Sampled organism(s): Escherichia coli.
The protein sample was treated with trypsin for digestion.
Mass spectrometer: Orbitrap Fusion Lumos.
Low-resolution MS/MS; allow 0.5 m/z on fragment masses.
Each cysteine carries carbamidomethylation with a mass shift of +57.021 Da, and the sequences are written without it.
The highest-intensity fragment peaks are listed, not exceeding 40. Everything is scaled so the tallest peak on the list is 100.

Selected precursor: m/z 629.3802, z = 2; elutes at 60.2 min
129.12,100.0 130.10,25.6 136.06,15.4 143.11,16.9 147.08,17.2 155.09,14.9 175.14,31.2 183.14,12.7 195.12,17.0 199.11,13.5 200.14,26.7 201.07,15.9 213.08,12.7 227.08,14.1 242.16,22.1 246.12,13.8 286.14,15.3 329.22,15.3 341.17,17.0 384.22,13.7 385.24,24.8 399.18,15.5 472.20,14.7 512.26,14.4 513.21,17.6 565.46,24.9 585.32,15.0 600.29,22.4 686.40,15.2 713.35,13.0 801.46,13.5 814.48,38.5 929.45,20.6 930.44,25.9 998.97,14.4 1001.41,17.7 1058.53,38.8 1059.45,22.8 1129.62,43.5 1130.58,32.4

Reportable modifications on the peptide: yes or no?
None to report.

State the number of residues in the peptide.
It contains 11 residues.

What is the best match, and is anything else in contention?
KAEDTLALLRK
ID confidence: 99%

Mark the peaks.
129.12  y1-H2O
147.08  y1
183.14  b2-NH3
200.14  b2
286.14  y2-NH3
329.22  b3
399.18  y3-NH3
512.26  y4-NH3
565.46  y10++
600.29  y5
713.35  y6
814.48  y7
929.45  y8
1058.53  y9
1059.45  y9 isotope
1129.62  y10
1130.58  y10 isotope

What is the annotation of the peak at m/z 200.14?
That's b2 at m/z 200.14, in other words the first 2 residues (KA), charge 1+.

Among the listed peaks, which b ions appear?
b2 and b3.

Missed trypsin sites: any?
2 left uncut: after K1 and R10.